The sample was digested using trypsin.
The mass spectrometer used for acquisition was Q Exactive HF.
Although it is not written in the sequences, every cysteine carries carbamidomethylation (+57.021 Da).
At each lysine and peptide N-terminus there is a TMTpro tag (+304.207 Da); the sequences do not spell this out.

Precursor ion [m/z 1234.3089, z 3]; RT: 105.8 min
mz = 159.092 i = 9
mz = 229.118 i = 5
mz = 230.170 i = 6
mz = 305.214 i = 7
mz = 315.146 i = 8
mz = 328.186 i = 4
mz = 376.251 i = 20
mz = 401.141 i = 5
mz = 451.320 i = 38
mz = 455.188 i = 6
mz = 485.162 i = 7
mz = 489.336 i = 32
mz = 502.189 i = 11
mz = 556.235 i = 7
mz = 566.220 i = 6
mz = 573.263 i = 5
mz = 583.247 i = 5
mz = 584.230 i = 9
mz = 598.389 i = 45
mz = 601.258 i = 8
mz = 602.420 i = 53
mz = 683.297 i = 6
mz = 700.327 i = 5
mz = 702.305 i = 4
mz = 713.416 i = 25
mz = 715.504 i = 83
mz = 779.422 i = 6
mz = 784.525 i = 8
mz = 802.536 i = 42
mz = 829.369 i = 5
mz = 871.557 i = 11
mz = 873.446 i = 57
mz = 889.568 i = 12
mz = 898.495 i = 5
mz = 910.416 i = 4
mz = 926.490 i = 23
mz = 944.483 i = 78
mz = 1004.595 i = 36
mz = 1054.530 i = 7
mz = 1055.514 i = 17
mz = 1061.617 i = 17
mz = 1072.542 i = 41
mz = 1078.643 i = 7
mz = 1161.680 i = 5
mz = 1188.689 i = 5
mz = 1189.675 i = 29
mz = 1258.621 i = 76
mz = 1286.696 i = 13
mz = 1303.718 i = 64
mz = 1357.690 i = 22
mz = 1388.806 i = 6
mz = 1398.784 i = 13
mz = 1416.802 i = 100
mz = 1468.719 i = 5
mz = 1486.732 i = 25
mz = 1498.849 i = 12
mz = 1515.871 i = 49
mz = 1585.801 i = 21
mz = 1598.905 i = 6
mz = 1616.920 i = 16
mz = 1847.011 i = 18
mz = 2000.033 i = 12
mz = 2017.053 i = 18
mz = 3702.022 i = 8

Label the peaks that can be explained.
159.092	imm. W
229.118	VE internal
305.214	whole tag
315.146	WQ internal
328.186	VVE internal
376.251	b(1)+
451.320	y(1)+
489.336	b(2)+
598.389	y(2)+
602.420	b(3)+
713.416	y(3)+
715.504	b(4)+
784.525	b(5)-H2O+
802.536	b(5)+
871.557	b(6)-H2O+
873.446	y(4)+
889.568	b(6)+
944.483	y(5)+
1004.595	b(7)+
1054.530	y(6)-H2O+
1055.514	y(6)-NH3+
1061.617	b(8)+
1072.542	y(6)+
1161.680	a(9)+
1189.675	b(9)+
1258.621	y(7)+
1286.696	b(10)-NH3+
1303.718	b(10)+
1357.690	y(8)+
1388.806	a(11)+
1398.784	b(11)-H2O+
1416.802	b(11)+
1468.719	y(9)-H2O+
1486.732	y(9)+
1498.849	b(12)-NH3+
1515.871	b(12)+
1585.801	y(10)+
1598.905	b(13)-H2O+
1616.920	b(13)+
2000.033	b(18)-NH3+
2017.053	b(18)+

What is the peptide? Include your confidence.
- AILLSSDGQNLVTGGDNGVVEVWQACDFK - 99%

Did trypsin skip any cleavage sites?
Missed sites: 0.

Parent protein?
Neurobeachin (Nbea, A0A8I6AP41), residues 2877 to 2905.

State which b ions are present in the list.
b1, b2, b3, b4, b5, b6, b7, b8, b9, b10, b11, b12, b13 and b18.

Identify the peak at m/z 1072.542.
m/z 1072.542 is assigned as y(6)+, that is, the last 6 residues (QACDFK), charge 1+.